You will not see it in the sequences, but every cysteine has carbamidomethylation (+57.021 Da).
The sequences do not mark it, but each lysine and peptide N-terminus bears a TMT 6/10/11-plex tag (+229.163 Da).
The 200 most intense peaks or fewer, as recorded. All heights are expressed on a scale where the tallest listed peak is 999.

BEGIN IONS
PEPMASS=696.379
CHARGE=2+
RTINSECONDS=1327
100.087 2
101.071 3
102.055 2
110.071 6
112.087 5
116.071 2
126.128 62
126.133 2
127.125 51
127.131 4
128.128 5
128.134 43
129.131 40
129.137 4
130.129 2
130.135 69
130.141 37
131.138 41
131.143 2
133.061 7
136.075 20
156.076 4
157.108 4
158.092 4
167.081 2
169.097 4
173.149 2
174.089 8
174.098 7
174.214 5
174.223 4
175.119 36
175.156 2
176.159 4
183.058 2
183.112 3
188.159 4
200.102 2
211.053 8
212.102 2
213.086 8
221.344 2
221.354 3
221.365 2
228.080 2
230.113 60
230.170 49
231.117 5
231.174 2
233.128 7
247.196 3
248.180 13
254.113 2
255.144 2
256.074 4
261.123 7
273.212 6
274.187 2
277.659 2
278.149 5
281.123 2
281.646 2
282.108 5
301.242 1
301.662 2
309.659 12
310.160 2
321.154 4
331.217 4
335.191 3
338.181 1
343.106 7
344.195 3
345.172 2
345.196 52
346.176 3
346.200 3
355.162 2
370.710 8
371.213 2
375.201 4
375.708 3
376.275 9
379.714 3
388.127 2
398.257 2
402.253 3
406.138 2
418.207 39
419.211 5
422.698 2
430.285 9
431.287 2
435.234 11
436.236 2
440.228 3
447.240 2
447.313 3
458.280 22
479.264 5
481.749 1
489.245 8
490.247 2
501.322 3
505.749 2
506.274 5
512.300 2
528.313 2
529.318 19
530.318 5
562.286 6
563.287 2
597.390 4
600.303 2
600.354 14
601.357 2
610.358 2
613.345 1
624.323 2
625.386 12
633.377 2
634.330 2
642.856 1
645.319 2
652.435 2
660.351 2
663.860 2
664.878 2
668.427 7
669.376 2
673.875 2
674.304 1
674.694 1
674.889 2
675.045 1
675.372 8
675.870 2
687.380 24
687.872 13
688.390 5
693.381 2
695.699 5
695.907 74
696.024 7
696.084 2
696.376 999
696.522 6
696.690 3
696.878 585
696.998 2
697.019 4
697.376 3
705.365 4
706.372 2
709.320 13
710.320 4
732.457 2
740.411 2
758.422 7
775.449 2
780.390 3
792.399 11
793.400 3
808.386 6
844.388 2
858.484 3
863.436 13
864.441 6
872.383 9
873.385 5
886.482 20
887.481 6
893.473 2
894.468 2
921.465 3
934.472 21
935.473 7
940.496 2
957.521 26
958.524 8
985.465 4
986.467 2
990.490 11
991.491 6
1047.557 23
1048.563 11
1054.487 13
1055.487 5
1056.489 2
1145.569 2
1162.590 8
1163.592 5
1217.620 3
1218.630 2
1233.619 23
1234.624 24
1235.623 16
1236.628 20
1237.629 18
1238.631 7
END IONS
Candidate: DLAASAQAPYR
Confidence: near certain, 99%
Modifications: only the fixed ones
Elemental formula: C58[13C]4H99N16[15N]O19
Calculated monoisotopic mass: 1390.7408 Da
Explained intensity: 80%
Protein: Site-specific DNA-methyltransferase (E8L03_10895, A0ABX6NIG6)
Residues the ladder does not order: none
Fragment matches: 101.071 [imm Q] | 112.087 [imm R-NH3] | 126.128 [tag reporter] | 126.133 [tag reporter] | 127.125 [tag reporter] | 127.131 [tag reporter] | 128.128 [tag reporter] | 128.134 [tag reporter] | 129.131 [tag reporter] | 129.137 [tag reporter] | 130.129 [tag reporter] | 130.135 [tag reporter] | 130.141 [tag reporter] | 131.138 [tag reporter] | 131.143 [tag reporter] | 136.075 [imm Y] | 157.108 [y1-H2O+] | 158.092 [y1-NH3+] | 169.097 [AP internal] | 175.119 [y1+] | 200.102 [AQ internal] | 212.102 [AAS-H2O internal] | 230.113 [AAS internal] | 230.170 [tag ion] | 231.117 [AAS internal isotope] | 231.174 [tag ion isotope] | 233.128 [PY-CO internal] | 261.123 [PY internal] | 321.154 [y2-NH3+] | 338.181 [y2+] | 345.196 [b1+] | 346.200 [b1+ isotope] | 418.207 [y3-NH3+] | 419.211 [y3-NH3+ isotope] | 430.285 [a2+] | 431.287 [a2+ isotope] | 435.234 [y3+] | 436.236 [y3+ isotope] | 458.280 [b2+] | 489.245 [y4-NH3+] | 490.247 [y4-NH3+ isotope] | 501.322 [a3+] | 506.274 [y4+] | 529.318 [b3+] | 530.318 [b3+ isotope] | 600.354 [b4+] | 601.357 [b4+ isotope] | 634.330 [y5+] | 669.376 [b5-H2O+] | 687.380 [b5+] | 688.390 [b5+ isotope] | 696.376 [p++] | 696.878 [p++ isotope] | 697.376 [p++ 2nd isotope] | 705.365 [y6+] | 706.372 [y6+ isotope] | 740.411 [b6-H2O+] | 758.422 [b6+] | 792.399 [y7+] | 793.400 [y7+ isotope] | 858.484 [a7+] | 863.436 [y8+] | 864.441 [y8+ isotope] | 886.482 [b7+] | 887.481 [b7+ isotope] | 934.472 [y9+] | 935.473 [y9+ isotope] | 940.496 [b8-NH3+] | 957.521 [b8+] | 958.524 [b8+ isotope] | 1047.557 [y10+] | 1048.563 [y10+ isotope]

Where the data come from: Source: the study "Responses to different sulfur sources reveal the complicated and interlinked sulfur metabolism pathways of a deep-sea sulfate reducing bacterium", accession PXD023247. Origin (species): Oceanidesulfovibrio marinus. Conditions of this sample: run type: fraction series; strain: CS1; material: cells. Enzymatic digestion was performed using trypsin. Run on Q Exactive Plus, fragmented with HCD.